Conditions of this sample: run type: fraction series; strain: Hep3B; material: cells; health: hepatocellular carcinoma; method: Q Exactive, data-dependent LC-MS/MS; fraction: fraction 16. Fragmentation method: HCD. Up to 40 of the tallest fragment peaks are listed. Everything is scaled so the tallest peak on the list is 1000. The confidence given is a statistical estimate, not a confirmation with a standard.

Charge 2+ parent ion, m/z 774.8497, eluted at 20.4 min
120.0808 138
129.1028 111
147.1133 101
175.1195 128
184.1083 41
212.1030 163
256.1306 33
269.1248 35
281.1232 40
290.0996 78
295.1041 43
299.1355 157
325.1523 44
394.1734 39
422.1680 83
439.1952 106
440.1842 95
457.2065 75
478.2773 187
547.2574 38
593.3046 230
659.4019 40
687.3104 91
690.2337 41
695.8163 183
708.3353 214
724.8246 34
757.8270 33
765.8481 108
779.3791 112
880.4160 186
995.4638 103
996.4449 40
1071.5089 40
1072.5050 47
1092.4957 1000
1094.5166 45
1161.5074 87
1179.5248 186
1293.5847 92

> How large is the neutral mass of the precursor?
1547.685 Da, which is the difference m/z − 1.00728 multiplied by 2.

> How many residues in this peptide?
The peptide is 15 residues long.

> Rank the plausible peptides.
{"TGPNSPDTAN[Deamidated]DGFVR": "99%"}

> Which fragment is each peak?
175.1195 y1
478.2773 y4
593.3046 y5
708.3353 y6
779.3791 y7
880.4160 y8
1092.4957 y10
1179.5248 y11
1293.5847 y12
695.8163 y13 2+
256.1306 b3
457.2065 b5
1161.5074 y11-H2O
687.3104 y13-NH3 2+
439.1952 b5-H2O
440.1842 b5-NH3
765.8481 precursor-H2O 2+
184.1083 internal-PN-CO
212.1030 internal-PN
269.1248 internal-GPN
281.1232 internal-PNS-H2O
299.1355 internal-PNS
120.0808 imm(F)

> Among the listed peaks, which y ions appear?
y1, y4, y5, y6, y7, y8, y10, y11, y12 and y13.

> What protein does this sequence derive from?
Heterogeneous nuclear ribonucleoprotein H (HNRNPH1, P31943), residues 100 to 114 (other genes whose proteins hold it: 1).

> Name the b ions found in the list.
b3 and b5.

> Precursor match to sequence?
The deviation from the calculated m/z of 774.8499 is -0.2 ppm.